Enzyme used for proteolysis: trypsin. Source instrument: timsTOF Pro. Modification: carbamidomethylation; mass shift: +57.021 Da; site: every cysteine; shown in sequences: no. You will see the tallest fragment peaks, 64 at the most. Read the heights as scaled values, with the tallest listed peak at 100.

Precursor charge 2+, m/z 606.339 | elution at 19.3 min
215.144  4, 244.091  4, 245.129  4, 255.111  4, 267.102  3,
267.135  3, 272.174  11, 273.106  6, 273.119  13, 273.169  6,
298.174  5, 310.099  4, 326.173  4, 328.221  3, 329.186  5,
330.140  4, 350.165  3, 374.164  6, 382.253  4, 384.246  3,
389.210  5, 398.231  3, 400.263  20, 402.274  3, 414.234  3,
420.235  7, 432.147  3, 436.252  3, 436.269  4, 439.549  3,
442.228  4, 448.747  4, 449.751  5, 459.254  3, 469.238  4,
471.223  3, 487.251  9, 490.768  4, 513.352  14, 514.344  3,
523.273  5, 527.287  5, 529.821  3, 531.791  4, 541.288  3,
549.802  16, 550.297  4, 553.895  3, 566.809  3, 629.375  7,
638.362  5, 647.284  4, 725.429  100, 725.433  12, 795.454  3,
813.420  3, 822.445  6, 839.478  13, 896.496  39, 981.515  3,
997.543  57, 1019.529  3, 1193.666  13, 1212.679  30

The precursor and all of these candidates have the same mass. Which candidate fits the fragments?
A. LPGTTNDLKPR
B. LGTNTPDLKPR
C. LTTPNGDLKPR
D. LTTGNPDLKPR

Chosen: D (LTTGNPDLKPR). How many b and y ions match? 4 for A, 6 for B, 8 for C and 11 for D.

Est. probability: 0.99
Fragment matches:
725.429: y6+
997.543: y9+
896.496: y8+
400.263: y3+
549.802: y10++
513.352: y4+
839.478: y7+
273.119: int TGN
272.174: y2+
487.251: b5+
420.235: y7++
374.164: int TTGN
822.445: y7-NH3+
298.174: b3-H2O+
469.238: b5-H2O+
255.111: int TGN-H2O
326.173: int PDL
448.747: y8++
490.768: y9-NH3++
459.254: a5+
541.288: y10-NH3++